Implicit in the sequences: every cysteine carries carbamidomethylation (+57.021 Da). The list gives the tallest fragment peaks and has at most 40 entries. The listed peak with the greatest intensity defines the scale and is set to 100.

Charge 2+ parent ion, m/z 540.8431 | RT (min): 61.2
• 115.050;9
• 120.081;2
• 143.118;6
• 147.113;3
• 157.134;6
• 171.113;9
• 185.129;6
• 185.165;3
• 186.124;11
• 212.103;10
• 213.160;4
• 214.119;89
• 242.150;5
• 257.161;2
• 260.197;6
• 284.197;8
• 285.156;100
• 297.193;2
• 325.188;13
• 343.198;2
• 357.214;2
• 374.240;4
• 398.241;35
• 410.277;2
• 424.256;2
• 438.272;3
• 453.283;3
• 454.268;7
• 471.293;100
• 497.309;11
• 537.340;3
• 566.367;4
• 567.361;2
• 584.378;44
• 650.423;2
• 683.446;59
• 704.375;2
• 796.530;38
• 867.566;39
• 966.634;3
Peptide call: (+43.01)-AVALVLPNLK [90%]
Mods: carbamylation on the N-terminus; Matched intensity: 96%; Bond coverage: 9 of 9; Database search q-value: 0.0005; Neutral mass: 1079.672 Da
Interpreted peaks:
m/z 147.113: y1 +K
m/z 260.197: y2 +L
m/z 374.240: y3 +N
m/z 471.293: y4 +P
m/z 584.378: y5 +L
m/z 683.446: y6 +V
m/z 796.530: y7 +L
m/z 867.566: y8 +A
m/z 966.634: y9 +V
m/z 115.050: b1 +(+43.01)-A
m/z 214.119: b2 +V
m/z 285.156: b3 +A
m/z 398.241: b4 +L
m/z 497.309: b5 +V
m/z 357.214: y3-NH3
m/z 453.283: y4-H2O
m/z 454.268: y4-NH3
m/z 186.124: a2
m/z 257.161: a3
m/z 143.118: int. VA-CO
m/z 157.134: int. AL-CO
m/z 171.113: int. VA
m/z 185.129: int. AL
m/z 185.165: int. LV-CO
m/z 212.103: int. PN
m/z 213.160: int. LV
m/z 284.197: int. VAL
m/z 325.188: int. LPN
m/z 424.256: int. VLPN
m/z 438.272: int. LPNL

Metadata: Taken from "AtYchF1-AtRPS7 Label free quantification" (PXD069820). The sample material stems from Arabidopsis thaliana. Total protein from 11-day-old whole seedlings, chloroform-methanol precipitation, urea lysis, DTT/iodoacetamide, overnight tryptic digestion, C18 desalting; label-free LC-MS/MS on an Orbitrap Fusion Lumos. Recorded for this sample: material: whole seedlings; time: 11 days old. The proteins had been digested by trypsin. Data were collected with HCD fragmentation on Orbitrap Fusion Lumos.